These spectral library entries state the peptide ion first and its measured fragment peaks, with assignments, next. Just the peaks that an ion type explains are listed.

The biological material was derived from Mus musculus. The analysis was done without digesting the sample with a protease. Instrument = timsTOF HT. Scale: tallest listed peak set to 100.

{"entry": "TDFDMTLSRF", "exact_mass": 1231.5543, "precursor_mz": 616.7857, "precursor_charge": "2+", "data": [
  {"mz": 623.352, "intensity": 100.0, "label": "y5"},
  {"mz": 754.391, "intensity": 83.5, "label": "y6"},
  {"mz": 869.418, "intensity": 56.9, "label": "y7"},
  {"mz": 522.308, "intensity": 38.5, "label": "y4"},
  {"mz": 479.182, "intensity": 33.6, "label": "b4"},
  {"mz": 409.219, "intensity": 32.4, "label": "y3"},
  {"mz": 1016.494, "intensity": 23.1, "label": "y8"},
  {"mz": 217.082, "intensity": 9.5, "label": "b2"},
  {"mz": 607.788, "intensity": 8.4, "label": "prec-H2O²⁺"},
  {"mz": 508.749, "intensity": 8.4, "label": "y8²⁺"},
  {"mz": 461.170, "intensity": 7.7, "label": "b4-H2O"},
  {"mz": 1131.516, "intensity": 6.5, "label": "y9"},
  {"mz": 851.419, "intensity": 5.5, "label": "y7-H2O"}
]}
Probability: 99%

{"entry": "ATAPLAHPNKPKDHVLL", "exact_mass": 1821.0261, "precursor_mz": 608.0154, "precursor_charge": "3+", "data": [
  {"mz": 789.957, "intensity": 100.0, "label": "y14²⁺"},
  {"mz": 825.980, "intensity": 74.9, "label": "y15²⁺ 13C"},
  {"mz": 825.480, "intensity": 57.9, "label": "y15²⁺"},
  {"mz": 526.977, "intensity": 40.4, "label": "y14³⁺"},
  {"mz": 649.374, "intensity": 22.2, "label": "y11²⁺"},
  {"mz": 741.430, "intensity": 14.1, "label": "y13²⁺"},
  {"mz": 580.841, "intensity": 11.6, "label": "y10²⁺"},
  {"mz": 419.238, "intensity": 11.5, "label": "int(PLAH)"},
  {"mz": 876.002, "intensity": 11.2, "label": "y16²⁺"},
  {"mz": 245.185, "intensity": 11.2, "label": "y2"},
  {"mz": 282.181, "intensity": 10.9, "label": "int(APL)"},
  {"mz": 690.389, "intensity": 10.2, "label": "int(PKDHVL)"},
  {"mz": 226.115, "intensity": 9.6, "label": "b3-H2O"},
  {"mz": 789.421, "intensity": 8.0, "label": "b15²⁺"},
  {"mz": 781.958, "intensity": 7.8, "label": "y14-NH3²⁺ 13C"},
  {"mz": 781.456, "intensity": 6.9, "label": "y14-NH3²⁺"},
  {"mz": 344.255, "intensity": 6.8, "label": "y3"},
  {"mz": 640.366, "intensity": 6.8, "label": "y11-H2O²⁺"}
]}
Probability: 99%

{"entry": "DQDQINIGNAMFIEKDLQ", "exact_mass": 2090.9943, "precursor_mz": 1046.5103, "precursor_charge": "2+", "data": [
  {"mz": 600.264, "intensity": 100.0, "label": "b5"},
  {"mz": 632.325, "intensity": 81.3, "label": "y5"},
  {"mz": 487.176, "intensity": 79.0, "label": "b4"},
  {"mz": 827.392, "intensity": 74.2, "label": "b7"},
  {"mz": 503.288, "intensity": 64.1, "label": "y4"},
  {"mz": 470.146, "intensity": 37.8, "label": "b4-NH3"},
  {"mz": 583.239, "intensity": 25.9, "label": "b5-NH3"},
  {"mz": 745.408, "intensity": 22.7, "label": "y6"},
  {"mz": 973.476, "intensity": 22.1, "label": "b17²⁺"},
  {"mz": 714.308, "intensity": 20.7, "label": "b6"},
  {"mz": 260.161, "intensity": 18.1, "label": "y2"},
  {"mz": 1037.993, "intensity": 18.1, "label": "prec-NH3²⁺"},
  {"mz": 916.933, "intensity": 17.3, "label": "b16²⁺"},
  {"mz": 486.251, "intensity": 16.1, "label": "y4-NH3"},
  {"mz": 964.459, "intensity": 13.7, "label": "b17-H2O²⁺"}
]}
Probability: 99%